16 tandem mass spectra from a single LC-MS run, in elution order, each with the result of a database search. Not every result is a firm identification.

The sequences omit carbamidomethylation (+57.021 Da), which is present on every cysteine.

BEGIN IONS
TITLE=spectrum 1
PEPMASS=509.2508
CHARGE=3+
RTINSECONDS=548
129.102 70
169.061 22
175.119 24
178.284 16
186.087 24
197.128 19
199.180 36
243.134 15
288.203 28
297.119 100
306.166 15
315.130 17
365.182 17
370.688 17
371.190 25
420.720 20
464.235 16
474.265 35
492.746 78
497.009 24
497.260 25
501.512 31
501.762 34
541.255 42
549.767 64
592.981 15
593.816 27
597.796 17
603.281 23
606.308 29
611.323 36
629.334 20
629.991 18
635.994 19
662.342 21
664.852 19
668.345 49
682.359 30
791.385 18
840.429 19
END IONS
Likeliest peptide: EGQLNGSSAAHGEIR - firm
Modifications: none
Elemental formula: C61H100N22O24
Theoretical neutral mass: 1524.7281 Da
Mass error: +1.6 ppm
Protein: Protein FAM118B (Fam118b, Q8C569)
Protein's organism: Mus musculus
Residues the ladder does not order: E1-Q3, S8-A9, G12-E13
Fragment annotation:
175.119,y1
288.203,y2
474.265,y4
611.323,y5
306.166,y5(2+)
682.359,y6
840.429,y8
420.720,y8(2+)
464.235,y9(2+)
492.746,y10(2+)
549.767,y11(2+)
606.308,y12(2+)
315.130,b3
541.255,y11-NH3(2+)
597.796,y12-NH3(2+)
169.061,b2-H2O
297.119,b3-H2O
186.087,internal GQ
243.134,internal EI

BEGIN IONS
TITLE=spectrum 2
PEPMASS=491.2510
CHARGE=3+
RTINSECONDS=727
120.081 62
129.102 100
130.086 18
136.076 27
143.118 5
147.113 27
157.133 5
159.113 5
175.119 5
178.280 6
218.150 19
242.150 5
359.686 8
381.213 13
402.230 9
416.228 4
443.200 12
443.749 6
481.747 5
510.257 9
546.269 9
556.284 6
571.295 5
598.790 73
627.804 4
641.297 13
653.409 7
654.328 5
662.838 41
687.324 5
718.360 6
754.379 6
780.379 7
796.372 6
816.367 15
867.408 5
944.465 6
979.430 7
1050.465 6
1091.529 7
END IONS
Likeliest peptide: FKGRNDLMEYAK - firm
Modifications: none
Elemental formula: C65H102N18O19S
Theoretical neutral mass: 1470.7289 Da
Mass error: +1.5 ppm
Protein: Argininosuccinate synthase (Ass1, P16460)
Protein's organism: Mus musculus
Residues the ladder does not order: G3-D6
Fragment annotation:
147.113,y1
218.150,y2
381.213,y3
510.257,y4
641.297,y5
754.379,y6
598.790,y10(2+)
662.838,y11(2+)
718.360,b6
359.686,b6(2+)
416.228,b7(2+)
481.747,b8(2+)
1091.529,b9
546.269,b9(2+)
627.804,b10(2+)
129.102,y1-H2O
130.086,y1-NH3
654.328,y11-NH3(2+)
443.200,internal GRND
120.081,imm F
136.076,imm Y

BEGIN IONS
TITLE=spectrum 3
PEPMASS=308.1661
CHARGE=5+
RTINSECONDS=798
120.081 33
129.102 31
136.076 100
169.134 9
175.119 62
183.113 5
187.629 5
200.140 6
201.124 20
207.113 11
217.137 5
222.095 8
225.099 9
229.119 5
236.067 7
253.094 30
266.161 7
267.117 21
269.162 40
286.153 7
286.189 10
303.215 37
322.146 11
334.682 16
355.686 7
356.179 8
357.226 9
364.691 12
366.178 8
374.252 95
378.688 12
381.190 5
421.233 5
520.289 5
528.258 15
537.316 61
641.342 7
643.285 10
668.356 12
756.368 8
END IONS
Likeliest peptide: LDHKFDLMYAKR - firm
Modifications: none
Elemental formula: C70H109N19O18S
Theoretical neutral mass: 1535.7919 Da
Mass error: +1.5 ppm
Residues the ladder does not order: L1-D2, K4-F5
Fragment annotation:
175.119,y1
303.215,y2
374.252,y3
187.629,y3(2+)
537.316,y4
269.162,y4(2+)
668.356,y5
334.682,y5(2+)
229.119,b2
366.178,b3
641.342,b5
756.368,b6
378.688,b6(2+)
286.189,y2-NH3
357.226,y3-NH3
520.289,y4-NH3
201.124,a2
200.140,internal AK
225.099,internal DH-CO
253.094,internal DH
266.161,internal HK
381.190,internal DHK
528.258,internal DHKF
120.081,imm F
136.076,imm Y

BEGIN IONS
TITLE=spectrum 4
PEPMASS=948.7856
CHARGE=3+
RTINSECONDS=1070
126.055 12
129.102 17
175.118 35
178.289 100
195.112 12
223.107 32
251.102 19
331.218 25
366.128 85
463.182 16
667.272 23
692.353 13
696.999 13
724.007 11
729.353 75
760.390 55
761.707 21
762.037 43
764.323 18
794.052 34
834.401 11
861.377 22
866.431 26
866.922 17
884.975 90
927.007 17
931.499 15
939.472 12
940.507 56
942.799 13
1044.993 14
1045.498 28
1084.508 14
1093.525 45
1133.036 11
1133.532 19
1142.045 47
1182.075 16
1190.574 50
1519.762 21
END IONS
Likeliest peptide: SYDVPPPPMEPDHPFYSNISKDRR - good
Modifications: none
Elemental formula: C127H186N34O39S
Theoretical neutral mass: 2843.3337 Da
Mass error: +0.4 ppm
Protein: Phosphoglycerate mutase 1 (Pgam1, Q9DBJ1)
Protein's organism: Mus musculus
Residues the ladder does not order: S1-Y2, P8-E10, P11-D12, H13-D22
Fragment annotation:
175.118,y1
331.218,y2
1519.762,y12
760.390,y12(2+)
866.431,y14(2+)
1044.993,y17(2+)
1093.525,y18(2+)
1142.045,y19(2+)
1190.574,y20(2+)
251.102,b2
366.128,b3
1084.508,y18-H2O(2+)
1133.036,y19-H2O(2+)
1133.532,y19-NH3(2+)
1182.075,y20-NH3(2+)
223.107,a2
195.112,internal PP
667.272,internal PPMEPD
1045.498,y17(2+)+i

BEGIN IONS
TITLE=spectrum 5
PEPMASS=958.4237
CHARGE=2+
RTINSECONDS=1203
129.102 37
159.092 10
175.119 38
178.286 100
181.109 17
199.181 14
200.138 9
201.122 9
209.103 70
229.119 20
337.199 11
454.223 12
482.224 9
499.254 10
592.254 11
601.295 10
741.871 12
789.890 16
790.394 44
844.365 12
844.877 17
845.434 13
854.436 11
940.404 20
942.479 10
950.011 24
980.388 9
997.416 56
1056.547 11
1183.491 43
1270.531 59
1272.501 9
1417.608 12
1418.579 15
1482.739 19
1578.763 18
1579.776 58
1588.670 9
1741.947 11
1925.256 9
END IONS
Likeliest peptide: LDVGNFSWGSECCTRK - good
Modifications: only the fixed ones
Elemental formula: C80H122N24O27S2
Theoretical neutral mass: 1914.8353 Da
Mass error: -1.3 ppm
Protein: Small ribosomal subunit protein eS8 (Rps8, P62242)
Protein's organism: Mus musculus
Residues the ladder does not order: L1-D2, G4-N5, S10-K16
Fragment annotation:
940.404,y7
997.416,y8
1183.491,y9
592.254,y9(2+)
1270.531,y10
1417.608,y11
1588.670,y13
844.365,y14(2+)
229.119,b2
499.254,b5
129.102,y1-H2O
980.388,y8-NH3
482.224,b5-NH3
201.122,a2
159.092,imm W

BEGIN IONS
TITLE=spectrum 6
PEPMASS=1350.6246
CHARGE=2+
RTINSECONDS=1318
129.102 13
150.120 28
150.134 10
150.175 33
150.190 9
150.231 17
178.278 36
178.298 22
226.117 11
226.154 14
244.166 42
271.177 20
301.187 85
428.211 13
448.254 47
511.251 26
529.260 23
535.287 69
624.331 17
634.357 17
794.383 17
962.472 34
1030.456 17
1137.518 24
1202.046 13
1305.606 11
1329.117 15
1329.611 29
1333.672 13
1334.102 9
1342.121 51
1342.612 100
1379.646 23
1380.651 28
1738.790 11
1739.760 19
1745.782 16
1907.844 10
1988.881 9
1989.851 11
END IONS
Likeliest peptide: AGGIETIANEYSDRCTPACVSFGPK - good
Modifications: only the fixed ones
Elemental formula: C114H178N32O40S2
Theoretical neutral mass: 2699.2320 Da
Mass error: +1.0 ppm
Protein: Heat shock 70 kDa protein 4 (Hspa4, Q61316)
Protein's organism: Mus musculus
Residues the ladder does not order: A1-E5, I7-D13, R14-T16, P17-A18, P24-K25
Fragment annotation:
244.166,y2
301.187,y3
448.254,y4
535.287,y5
634.357,y6
794.383,y7
962.472,y9
1379.646,y12
428.211,b5
529.260,b6
129.102,y1-H2O
226.154,y2-H2O
511.251,b6-H2O
624.331,b7-H2O
1342.121,p-NH3(2+)
1342.612,p-NH3(2+)+i
1380.651,y12+i

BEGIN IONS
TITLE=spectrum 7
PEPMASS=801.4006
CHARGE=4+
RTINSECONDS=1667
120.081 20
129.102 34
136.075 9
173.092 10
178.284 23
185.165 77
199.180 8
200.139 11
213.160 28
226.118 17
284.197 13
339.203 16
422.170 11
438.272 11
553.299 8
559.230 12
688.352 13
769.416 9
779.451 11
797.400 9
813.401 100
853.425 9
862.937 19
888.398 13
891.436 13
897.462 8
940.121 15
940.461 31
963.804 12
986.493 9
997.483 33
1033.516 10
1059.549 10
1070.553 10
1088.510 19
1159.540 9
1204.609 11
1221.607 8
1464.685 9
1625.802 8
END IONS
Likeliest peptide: VITAFNDGLNHLDSLKGTFASLSELHCDK - good
Modifications: only the fixed ones
Elemental formula: C140H220N38O46S
Theoretical neutral mass: 3201.5765 Da
Mass error: -1.0 ppm
Residues the ladder does not order: V1-I2, F5-D7, G8-S14, L15-K16, G17-F19, S21-L22, S23-L25, C27-K29
Fragment annotation:
422.170,y3
559.230,y4
888.398,y7
1088.510,y9
1159.540,y10
1464.685,y13
853.425,y15(2+)
1221.607,y22(2+)
940.121,y25(3+)
963.804,y26(3+)
997.483,y27(3+)
213.160,b2
129.102,y1-H2O
797.400,b15-NH3(2+)
185.165,a2
173.092,internal TA
120.081,imm F
940.461,y25(3+)+i

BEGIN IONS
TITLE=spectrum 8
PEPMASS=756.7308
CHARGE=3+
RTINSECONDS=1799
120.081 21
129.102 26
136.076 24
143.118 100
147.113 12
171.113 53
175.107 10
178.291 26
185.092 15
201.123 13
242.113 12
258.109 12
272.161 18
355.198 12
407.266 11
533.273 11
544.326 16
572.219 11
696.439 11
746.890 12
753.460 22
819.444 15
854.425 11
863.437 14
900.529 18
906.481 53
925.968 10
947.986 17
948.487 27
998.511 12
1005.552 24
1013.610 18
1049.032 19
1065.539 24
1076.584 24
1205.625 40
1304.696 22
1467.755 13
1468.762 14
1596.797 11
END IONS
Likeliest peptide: AVTTGLQEYVEAVSFQHFIK isolated at M+1 - good
Modifications: none
Elemental formula: C105H159N25O31
Theoretical neutral mass: 2266.1634 Da
Residues the ladder does not order: A1-V2, G5-Q7, F15-Q16, F18-I19
Fragment annotation:
147.113,y1
407.266,y3
544.326,y4
819.444,y6
906.481,y7
1005.552,y8
1076.584,y9
1205.625,y10
1304.696,y11
1467.755,y12
1596.797,y13
947.986,y16(2+)
998.511,y17(2+)
1049.032,y18(2+)
171.113,b2
272.161,b3
129.102,y1-H2O
854.425,y14-NH3(2+)
355.198,b4-H2O
143.118,a2
201.123,internal VT
258.109,internal QE
120.081,imm F
136.076,imm Y
948.487,y16(2+)+i
1468.762,y12+i

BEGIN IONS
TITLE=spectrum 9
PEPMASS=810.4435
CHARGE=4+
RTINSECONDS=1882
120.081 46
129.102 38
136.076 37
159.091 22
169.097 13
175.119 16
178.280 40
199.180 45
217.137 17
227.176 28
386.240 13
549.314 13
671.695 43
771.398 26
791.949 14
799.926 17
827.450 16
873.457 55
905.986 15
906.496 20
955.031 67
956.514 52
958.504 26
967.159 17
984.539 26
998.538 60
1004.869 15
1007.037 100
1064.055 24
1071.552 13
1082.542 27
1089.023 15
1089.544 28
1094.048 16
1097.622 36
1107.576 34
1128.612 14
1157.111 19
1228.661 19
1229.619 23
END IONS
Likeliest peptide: ILLSSGRDAALMVTNDGATILKNIGVDNPAAK - good
Modifications: none
Elemental formula: C139H240N40O46S
Theoretical neutral mass: 3237.7391 Da
Mass error: +1.8 ppm
Protein: T-complex protein 1 subunit beta (Cct2, P80314)
Protein's organism: Mus musculus
Residues the ladder does not order: S4-A10, N15-K22, N23-I24, G25-N28, P29-K32
Fragment annotation:
386.240,y4
771.398,y8
998.538,y10
905.986,y18(2+)
956.514,y19(2+)
1071.552,y21(2+)
967.159,y29(3+)
1004.869,y30(3+)
227.176,b2
984.539,b10
1097.622,b11
549.314,b11(2+)
1228.661,b12
129.102,y1-H2O
199.180,a2

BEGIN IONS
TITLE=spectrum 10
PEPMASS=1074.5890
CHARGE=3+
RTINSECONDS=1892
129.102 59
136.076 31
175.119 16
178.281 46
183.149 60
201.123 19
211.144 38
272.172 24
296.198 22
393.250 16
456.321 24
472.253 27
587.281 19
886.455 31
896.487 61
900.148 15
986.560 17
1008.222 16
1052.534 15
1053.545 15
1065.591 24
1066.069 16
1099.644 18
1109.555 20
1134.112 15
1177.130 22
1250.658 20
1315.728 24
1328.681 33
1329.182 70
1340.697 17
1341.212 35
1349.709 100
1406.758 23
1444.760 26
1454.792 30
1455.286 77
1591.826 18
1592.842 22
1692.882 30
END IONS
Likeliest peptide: ISLPLPTFSSLNLRETNLESLPLVDTHSK - good
Modifications: none
Elemental formula: C144H237N37O46
Theoretical neutral mass: 3220.7343 Da
Mass error: +3.4 ppm
Protein: Vimentin (Vim, P20152)
Protein's organism: Mus musculus
Residues the ladder does not order: I1-S2, P4-L5, P6-T7, S9-L21, P22-V24, T26-K29
Fragment annotation:
472.253,y4
587.281,y5
896.487,y8
1177.130,y21(2+)
1250.658,y22(2+)
1349.709,y24(2+)
1454.792,y26(2+)
201.123,b2
129.102,y1-H2O
1340.697,y24-H2O(2+)
1341.212,y24-NH3(2+)
296.198,b3-H2O
393.250,b4-H2O
1455.286,y26(2+)+i

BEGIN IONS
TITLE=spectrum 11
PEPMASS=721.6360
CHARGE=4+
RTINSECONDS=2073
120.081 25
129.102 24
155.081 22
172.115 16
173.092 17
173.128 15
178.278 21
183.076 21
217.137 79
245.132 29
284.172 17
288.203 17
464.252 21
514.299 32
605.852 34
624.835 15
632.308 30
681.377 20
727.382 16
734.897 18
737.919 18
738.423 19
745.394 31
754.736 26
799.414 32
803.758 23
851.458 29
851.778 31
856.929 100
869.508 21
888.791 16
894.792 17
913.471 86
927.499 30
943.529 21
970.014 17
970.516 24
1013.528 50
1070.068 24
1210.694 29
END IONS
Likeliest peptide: MITSAAGIISLLDEEEPQLKEFALHK - good
Modifications: none
Elemental formula: C129H211N31O41S
Theoretical neutral mass: 2882.5099 Da
Mass error: +1.7 ppm
Protein: 26S proteasome non-ATPase regulatory subunit 1 (Psmd1, Q3TXS7)
Protein's organism: Mus musculus
Residues the ladder does not order: M1-I2, T3-G7, P17-L24, H25-K26
Fragment annotation:
284.172,y2
1210.694,y10
605.852,y10(2+)
734.897,y12(2+)
799.414,y13(2+)
856.929,y14(2+)
913.471,y15(2+)
970.014,y16(2+)
1013.528,y17(2+)
1070.068,y18(2+)
245.132,b2
632.308,b7
745.394,b8
129.102,y1-H2O
727.382,b8-H2O
927.499,b10-H2O
217.137,a2
120.081,imm F
970.516,y16(2+)+i

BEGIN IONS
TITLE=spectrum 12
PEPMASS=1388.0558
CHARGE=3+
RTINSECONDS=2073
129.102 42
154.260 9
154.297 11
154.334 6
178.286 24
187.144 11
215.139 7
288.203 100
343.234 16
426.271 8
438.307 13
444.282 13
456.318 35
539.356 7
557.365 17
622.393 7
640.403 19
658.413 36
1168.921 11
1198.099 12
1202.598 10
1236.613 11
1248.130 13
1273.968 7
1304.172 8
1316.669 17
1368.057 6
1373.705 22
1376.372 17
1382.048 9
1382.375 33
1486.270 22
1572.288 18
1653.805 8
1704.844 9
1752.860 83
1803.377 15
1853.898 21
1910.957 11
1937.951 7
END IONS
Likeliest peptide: TLKLTTPTYGDLNHLVSATMSGVTTCLRFPGQLNADLR - good
Modifications: only the fixed ones
Elemental formula: C181H297N51O57S2
Theoretical neutral mass: 4161.1351 Da
Mass error: +2.5 ppm
Residues the ladder does not order: T1-L2, P7-Y9, G10-D11, L12-H14, L15-V16, S17-D36, L37-R38
Fragment annotation:
288.203,y2
1198.099,y22(2+)
1304.172,y24(2+)
1486.270,y27(2+)
1572.288,y29(2+)
1752.860,y32(2+)
1273.968,y35(3+)
1316.669,y36(3+)
215.139,b2
343.234,b3
456.318,b4
557.365,b5
658.413,b6
438.307,b4-H2O
539.356,b5-H2O
640.403,b6-H2O
187.144,a2
1382.048,p-H2O(3+)
1382.375,p-NH3(3+)
444.282,internal KLTT

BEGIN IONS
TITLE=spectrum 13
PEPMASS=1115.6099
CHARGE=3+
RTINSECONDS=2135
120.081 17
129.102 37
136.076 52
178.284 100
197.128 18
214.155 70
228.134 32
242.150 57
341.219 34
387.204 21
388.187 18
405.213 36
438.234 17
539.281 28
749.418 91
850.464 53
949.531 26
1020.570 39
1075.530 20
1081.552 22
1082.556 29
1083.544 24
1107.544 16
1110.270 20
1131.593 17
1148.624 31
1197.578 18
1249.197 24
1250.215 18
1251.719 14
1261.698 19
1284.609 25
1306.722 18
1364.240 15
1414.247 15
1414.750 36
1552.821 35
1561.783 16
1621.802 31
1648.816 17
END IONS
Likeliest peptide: QIYLTDNPEAVAIKLNQTALQAVTPITSFGK - good
Modifications: none
Elemental formula: C151H246N38O47
Theoretical neutral mass: 3343.8028 Da
Mass error: +1.5 ppm
Protein: DCC-interacting protein 13-beta (Appl2, Q8K3G9)
Protein's organism: Mus musculus
Residues the ladder does not order: Q1-I2, T5-N7, P8-A19, P25-I26, S28-K31
Fragment annotation:
438.234,y4
539.281,y5
749.418,y7
850.464,y8
949.531,y9
1020.570,y10
1148.624,y11
1261.698,y12
1249.197,y24(2+)
1414.247,y27(2+)
242.150,b2
405.213,b3
129.102,y1-H2O
1131.593,y11-NH3
387.204,b3-H2O
388.187,b3-NH3
214.155,a2
228.134,internal LN
120.081,imm F
136.076,imm Y
1414.750,y27(2+)+i

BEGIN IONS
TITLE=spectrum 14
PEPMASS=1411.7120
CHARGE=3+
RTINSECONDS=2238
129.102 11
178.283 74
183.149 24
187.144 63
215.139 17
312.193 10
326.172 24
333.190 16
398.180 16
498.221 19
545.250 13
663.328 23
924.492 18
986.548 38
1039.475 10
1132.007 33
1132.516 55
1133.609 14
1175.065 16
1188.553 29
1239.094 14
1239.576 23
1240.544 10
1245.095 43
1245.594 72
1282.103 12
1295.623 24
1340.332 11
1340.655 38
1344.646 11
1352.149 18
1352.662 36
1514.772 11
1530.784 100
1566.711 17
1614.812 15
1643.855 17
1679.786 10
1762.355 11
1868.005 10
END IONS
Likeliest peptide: TIPIDGDFFSYTRHEPVGVCGQIIPWNFPLLMQAWK - good
Modifications: only the fixed ones
Elemental formula: C199H290N48O51S2
Theoretical neutral mass: 4232.1016 Da
Mass error: +3.0 ppm
Protein: Aldehyde dehydrogenase, mitochondrial (Aldh2, P47738)
Protein's organism: Mus musculus
Residues the ladder does not order: T1-I2, I4-G21, P25-N27, P29-L31, M32-A34, W35-K36
Fragment annotation:
333.190,y2
663.328,y5
986.548,y8
1133.609,y9
1530.784,y12
1643.855,y13
1340.332,y34(3+)
215.139,b2
312.193,b3
1175.065,b21(2+)
1239.094,b22(2+)
1295.623,b23(2+)
1352.149,b24(2+)
129.102,y1-H2O
1868.005,y15-NH3
187.144,a2
326.172,internal PID
398.180,internal PWN
498.221,internal PIDGD
545.250,internal PWNF
1340.655,y34(3+)+i

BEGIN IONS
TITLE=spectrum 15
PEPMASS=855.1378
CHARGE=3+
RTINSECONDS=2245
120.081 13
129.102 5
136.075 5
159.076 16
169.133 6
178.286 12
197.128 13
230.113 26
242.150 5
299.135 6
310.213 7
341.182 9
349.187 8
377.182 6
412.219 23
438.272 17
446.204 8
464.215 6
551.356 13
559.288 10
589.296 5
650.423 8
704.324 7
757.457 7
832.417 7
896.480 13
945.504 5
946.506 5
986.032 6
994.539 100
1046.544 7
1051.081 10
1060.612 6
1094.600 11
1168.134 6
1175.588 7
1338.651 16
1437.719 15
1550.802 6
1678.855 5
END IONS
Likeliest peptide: KKDLFQDLMADVVFGVPSVIVSR - tentative
Fragment annotation:
757.457,y7
1060.612,y10
129.102,b2(2+)
120.081,imm F
Probable co-eluting peptide: TGAFSIPVIQIVYETLKDQQEGK (3+, m/z 855.46): b2 159.076, b3 230.113, b4 377.182, b5 464.215, y5 589.296, y6 704.324, y7 832.417, y8 945.504, y9 1046.544, y10 1175.588, y11 1338.651, y12 1437.719, y13 1550.802, y14 1678.855

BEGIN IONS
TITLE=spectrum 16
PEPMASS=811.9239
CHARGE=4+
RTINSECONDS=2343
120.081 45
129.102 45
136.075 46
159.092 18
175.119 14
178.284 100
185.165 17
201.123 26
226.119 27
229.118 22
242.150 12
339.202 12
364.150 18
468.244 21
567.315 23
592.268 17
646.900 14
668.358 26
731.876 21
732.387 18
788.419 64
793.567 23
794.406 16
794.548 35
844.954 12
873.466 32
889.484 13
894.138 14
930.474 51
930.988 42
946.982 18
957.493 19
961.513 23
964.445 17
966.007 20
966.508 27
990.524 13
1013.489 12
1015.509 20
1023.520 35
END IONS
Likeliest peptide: GVPQIEVTFDIDANGILNVTAADKSTGKENK - tentative
Fragment annotation:
731.876,y14(2+)
788.419,y15(2+)
844.954,y16(2+)
873.466,y17(2+)
966.007,y19(2+)
1023.520,y20(2+)
957.493,y19-NH3(2+)
129.102,a2
339.202,internal PQI
364.150,internal TFD
468.244,internal PQIE
668.358,internal PQIEVT
120.081,imm F
966.508,y19(2+)+i

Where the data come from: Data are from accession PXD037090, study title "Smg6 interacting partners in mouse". This sample is of Mus musculus origin. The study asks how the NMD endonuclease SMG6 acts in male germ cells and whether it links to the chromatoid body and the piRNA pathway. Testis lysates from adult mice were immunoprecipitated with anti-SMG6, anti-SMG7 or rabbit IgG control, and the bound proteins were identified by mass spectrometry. Proteolysis was carried out with trypsin. These are HCD spectra acquired on LTQ Orbitrap Elite.